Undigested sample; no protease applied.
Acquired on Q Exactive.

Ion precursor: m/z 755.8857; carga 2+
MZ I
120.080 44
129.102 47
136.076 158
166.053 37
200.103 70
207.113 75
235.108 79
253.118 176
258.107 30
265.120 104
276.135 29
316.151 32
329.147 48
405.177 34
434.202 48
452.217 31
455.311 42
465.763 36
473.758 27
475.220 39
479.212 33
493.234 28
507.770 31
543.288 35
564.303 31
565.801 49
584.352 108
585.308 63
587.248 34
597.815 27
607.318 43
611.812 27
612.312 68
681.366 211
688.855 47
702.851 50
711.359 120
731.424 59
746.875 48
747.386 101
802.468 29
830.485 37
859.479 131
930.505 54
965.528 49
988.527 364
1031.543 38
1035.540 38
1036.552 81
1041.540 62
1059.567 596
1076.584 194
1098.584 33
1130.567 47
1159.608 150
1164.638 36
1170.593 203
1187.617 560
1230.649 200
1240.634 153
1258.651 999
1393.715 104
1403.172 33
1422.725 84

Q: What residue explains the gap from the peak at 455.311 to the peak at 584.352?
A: The peaks are 129.041 apart, matching glutamate (E) with residue mass 129.043.

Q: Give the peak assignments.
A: y2 253.118, y4 452.217, b4 455.311, b5 584.352, b6 731.424, b7 859.479, b8 988.527, b9 1059.567, b10 1187.617, b11 1258.651, b12^2+ 711.359, y2-18 235.108, y4-18 434.202, b9-18 1041.540, b10-17 1170.593, b10-18^2+ 585.308, b11-18 1240.634, b12-17^2+ 702.851, prec-18^2+ 746.875, prec-17^2+ 747.386, internal AQ 200.103, internal QE 258.107, internal FQ 276.135, internal QEA 329.147, internal EFQ 405.177, imm F 120.080, imm Y 136.076

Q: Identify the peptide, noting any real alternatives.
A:
1. KRAVEFQEAQAYA: high

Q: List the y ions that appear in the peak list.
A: y2 and y4.